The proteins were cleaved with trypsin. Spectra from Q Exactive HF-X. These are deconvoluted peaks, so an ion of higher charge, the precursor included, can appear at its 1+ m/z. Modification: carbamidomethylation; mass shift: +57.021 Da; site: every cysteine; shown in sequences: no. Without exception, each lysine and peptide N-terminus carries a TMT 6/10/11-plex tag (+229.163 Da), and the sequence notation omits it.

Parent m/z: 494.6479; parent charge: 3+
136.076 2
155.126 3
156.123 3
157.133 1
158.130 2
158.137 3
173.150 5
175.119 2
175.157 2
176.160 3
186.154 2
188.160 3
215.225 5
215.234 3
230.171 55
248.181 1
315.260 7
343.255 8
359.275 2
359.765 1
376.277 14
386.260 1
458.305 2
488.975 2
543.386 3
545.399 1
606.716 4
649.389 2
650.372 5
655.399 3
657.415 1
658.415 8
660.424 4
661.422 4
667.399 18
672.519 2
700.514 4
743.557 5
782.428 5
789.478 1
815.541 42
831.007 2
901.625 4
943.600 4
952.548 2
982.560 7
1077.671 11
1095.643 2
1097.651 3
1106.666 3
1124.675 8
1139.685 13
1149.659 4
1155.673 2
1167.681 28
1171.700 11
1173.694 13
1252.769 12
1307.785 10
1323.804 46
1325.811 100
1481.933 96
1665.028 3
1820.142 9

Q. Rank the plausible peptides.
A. LKDAYGK (high)

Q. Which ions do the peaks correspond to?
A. 136.076 imm(Y), 230.171 intact tag, 315.260 a1, 343.255 b1, 376.277 y1, 488.975 precursor-NH3+++, 649.389 y4-H2O, 650.372 y4-NH3, 667.399 y4, 672.519 a2, 700.514 b2, 782.428 y5, 815.541 b3, 1106.666 b6, 1139.685 y6, 1481.933 precursor

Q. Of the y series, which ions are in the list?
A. y1, y4, y5 and y6.

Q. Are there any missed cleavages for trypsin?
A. Cleavage was missed after K2, for a total of 1.

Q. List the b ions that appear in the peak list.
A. b1, b2, b3 and b6.

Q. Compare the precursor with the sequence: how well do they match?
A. m/z (calc) = 494.6480; error = -0.2 ppm.